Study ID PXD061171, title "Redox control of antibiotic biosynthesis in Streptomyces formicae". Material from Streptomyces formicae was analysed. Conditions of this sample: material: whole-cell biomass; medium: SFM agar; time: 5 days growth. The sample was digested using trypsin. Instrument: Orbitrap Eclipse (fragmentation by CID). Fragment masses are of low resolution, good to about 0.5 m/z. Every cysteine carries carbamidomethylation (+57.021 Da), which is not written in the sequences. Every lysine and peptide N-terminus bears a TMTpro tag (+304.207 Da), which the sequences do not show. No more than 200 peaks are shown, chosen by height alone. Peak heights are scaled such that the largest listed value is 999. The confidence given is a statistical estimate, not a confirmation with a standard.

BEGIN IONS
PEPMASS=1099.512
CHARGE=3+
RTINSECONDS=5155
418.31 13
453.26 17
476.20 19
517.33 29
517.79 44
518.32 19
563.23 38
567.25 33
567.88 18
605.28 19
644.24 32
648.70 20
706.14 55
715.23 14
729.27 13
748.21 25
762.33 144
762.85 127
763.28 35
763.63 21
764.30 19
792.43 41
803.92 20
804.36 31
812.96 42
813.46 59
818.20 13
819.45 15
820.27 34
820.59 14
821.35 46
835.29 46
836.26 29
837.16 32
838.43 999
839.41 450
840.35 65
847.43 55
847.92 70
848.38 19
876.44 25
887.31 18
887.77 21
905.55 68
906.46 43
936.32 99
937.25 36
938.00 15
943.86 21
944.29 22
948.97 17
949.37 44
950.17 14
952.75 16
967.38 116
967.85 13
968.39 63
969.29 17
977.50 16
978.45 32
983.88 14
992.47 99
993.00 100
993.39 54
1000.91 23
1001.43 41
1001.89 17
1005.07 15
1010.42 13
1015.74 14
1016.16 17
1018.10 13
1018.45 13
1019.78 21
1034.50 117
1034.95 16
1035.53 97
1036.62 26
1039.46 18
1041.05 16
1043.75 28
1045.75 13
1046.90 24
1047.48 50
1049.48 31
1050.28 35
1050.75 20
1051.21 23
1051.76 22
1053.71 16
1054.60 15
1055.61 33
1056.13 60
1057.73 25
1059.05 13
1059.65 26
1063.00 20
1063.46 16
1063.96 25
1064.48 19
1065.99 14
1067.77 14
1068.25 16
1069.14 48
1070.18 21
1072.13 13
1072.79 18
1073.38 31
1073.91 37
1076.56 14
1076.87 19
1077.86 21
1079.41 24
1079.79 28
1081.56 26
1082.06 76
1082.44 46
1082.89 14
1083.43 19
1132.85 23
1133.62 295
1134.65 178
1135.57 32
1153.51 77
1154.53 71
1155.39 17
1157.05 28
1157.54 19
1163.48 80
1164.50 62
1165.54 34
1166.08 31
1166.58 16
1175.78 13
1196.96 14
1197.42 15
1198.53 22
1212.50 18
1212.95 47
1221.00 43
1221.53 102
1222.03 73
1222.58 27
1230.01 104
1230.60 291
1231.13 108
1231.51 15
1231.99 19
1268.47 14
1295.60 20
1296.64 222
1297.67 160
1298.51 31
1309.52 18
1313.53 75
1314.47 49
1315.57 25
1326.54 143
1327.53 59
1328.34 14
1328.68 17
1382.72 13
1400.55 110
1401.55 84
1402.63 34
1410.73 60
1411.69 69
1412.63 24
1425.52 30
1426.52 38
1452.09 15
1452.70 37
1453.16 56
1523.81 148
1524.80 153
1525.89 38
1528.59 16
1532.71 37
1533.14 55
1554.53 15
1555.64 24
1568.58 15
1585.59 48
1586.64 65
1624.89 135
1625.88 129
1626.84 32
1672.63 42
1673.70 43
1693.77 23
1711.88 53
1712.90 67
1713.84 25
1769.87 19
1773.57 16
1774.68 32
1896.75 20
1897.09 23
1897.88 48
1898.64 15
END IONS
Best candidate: LVCDIEVYNLTSGQSCGEEPPHICTN, probability 99%
Source protein: Streptogrisin-C (Serine protease C) (SGPC) (KY5_0717, A0A291Q2M1); Position in protein: 160-185; Cleavage: one end was not made by the enzyme
Peak annotations: 644.24 y5, 838.43 y7 +PP, 967.38 y8 +E, 1153.51 y10 +GE, 1313.53 y11 +C, 1400.55 y12 +S, 1585.59 y14 +GQ, 1672.63 y15 +S, 943.86 y17^2+ +LT, 1000.91 y18^2+ +N, 1082.44 y19^2+ +Y, 517.33 b2 +LV, 792.43 b4 +CD, 905.55 b5 +I, 1034.50 b6 +E, 1133.62 b7 +V, 1296.64 b8 +Y, 1410.73 b9 +N, 1523.81 b10 +L, 762.33 b10^2+, 1624.89 b11 +T, 1711.88 b12 +S, 1897.09 b14 +GQ, 993.00 b15^2+ +S, 1230.01 b19^2+, 821.35 y7-NH3, 1079.41 y9-NH3, 1221.53 b19-H2O^2+ or b19-NH3^2+, 839.41 y7 13C, 906.46 b5 13C, 1134.65 b7 13C, 1154.53 y10 13C, 1297.67 b8 13C, 1314.47 y11 13C, 1401.55 y12 13C, 1524.80 b10 13C, 1625.88 b11 13C, 1673.70 y15 13C, 1712.90 b12 13C